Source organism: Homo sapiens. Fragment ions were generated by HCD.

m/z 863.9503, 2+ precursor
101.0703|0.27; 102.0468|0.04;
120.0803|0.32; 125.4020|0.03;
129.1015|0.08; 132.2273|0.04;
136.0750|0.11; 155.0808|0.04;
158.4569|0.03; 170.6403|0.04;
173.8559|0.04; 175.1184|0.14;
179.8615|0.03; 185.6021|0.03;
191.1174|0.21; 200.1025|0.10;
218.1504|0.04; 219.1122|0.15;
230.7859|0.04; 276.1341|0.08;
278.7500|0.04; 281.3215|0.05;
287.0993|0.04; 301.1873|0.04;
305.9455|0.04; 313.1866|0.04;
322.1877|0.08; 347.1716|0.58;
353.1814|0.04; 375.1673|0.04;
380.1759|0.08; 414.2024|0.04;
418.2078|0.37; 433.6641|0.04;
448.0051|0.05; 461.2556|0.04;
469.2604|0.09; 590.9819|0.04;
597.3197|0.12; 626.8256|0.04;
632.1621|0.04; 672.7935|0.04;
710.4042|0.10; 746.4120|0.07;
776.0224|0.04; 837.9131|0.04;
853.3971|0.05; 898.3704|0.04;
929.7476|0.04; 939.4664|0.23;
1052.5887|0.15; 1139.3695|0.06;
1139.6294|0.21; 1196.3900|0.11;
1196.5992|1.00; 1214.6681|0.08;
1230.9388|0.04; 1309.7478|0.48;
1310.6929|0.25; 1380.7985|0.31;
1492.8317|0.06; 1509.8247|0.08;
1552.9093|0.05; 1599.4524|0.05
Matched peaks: imm. Q 101.07, imm. F 120.08, y1 175.12, a2 191.12, internal QA 200.10, b2 219.11, internal FQ 276.13, internal QAL 313.19, y2 322.19, b3 347.17, b4 418.21, y3 469.26, y4 597.32, y5 710.40, y7 939.47, y10 1196.60
Best hit: AFQALGSLNDLQFFR [high, 99%]
PTMs: none
Monoisotopic mass: 1725.8839 Da
Error: +1.3 ppm
Share of listed intensity explained: 52%
Backbone bonds with an ion: 10 of 14
Protein: Zinc-alpha-2-glycoprotein (AZGP1, P25311)
Protein positions: 46-60
Organism: Homo sapiens